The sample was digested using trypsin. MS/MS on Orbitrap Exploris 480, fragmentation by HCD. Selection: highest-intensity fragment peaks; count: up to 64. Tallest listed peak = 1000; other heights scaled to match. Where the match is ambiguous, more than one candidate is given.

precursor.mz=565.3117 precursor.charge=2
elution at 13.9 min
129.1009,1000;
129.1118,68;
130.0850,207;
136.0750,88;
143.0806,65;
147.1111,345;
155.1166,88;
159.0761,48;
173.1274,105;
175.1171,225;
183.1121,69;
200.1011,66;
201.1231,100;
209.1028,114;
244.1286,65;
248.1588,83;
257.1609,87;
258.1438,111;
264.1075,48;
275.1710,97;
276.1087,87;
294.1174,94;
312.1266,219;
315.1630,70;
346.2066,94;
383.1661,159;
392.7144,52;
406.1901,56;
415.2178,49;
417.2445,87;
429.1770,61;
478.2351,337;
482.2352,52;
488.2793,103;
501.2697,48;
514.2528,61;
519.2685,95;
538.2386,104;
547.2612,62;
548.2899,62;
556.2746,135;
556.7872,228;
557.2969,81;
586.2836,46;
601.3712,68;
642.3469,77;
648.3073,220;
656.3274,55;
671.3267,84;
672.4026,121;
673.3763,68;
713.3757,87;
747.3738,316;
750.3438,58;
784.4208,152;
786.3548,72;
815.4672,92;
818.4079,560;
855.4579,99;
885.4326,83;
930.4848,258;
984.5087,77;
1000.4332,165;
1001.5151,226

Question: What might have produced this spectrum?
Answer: KADE[+14.0157]ALAAAQK (fairly confident); KAD[+14.0157]EALAAAQK (doubtful)
The doubt is over which residue is modified.

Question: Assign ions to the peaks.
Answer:
129.1009	y1-H2O
130.0850	y1-NH3
147.1111	y1
183.1121	b2-NH3
257.1609	y2-H2O
258.1438	y2-NH3
275.1710	y2
315.1630	b3
346.2066	y3
392.7144	b8 2+
417.2445	y4
488.2793	y5
501.2697	y10 2+
601.3712	y6
642.3469	b6
672.4026	y7
713.3757	b7
784.4208	b8
815.4672	y8
855.4579	b9
930.4848	y9
984.5087	y10-NH3
1001.5151	y10

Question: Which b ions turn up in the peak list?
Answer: b3, b6, b7, b8 and b9.

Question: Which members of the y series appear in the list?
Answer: y1, y2, y3, y4, y5, y6, y7, y8, y9 and y10.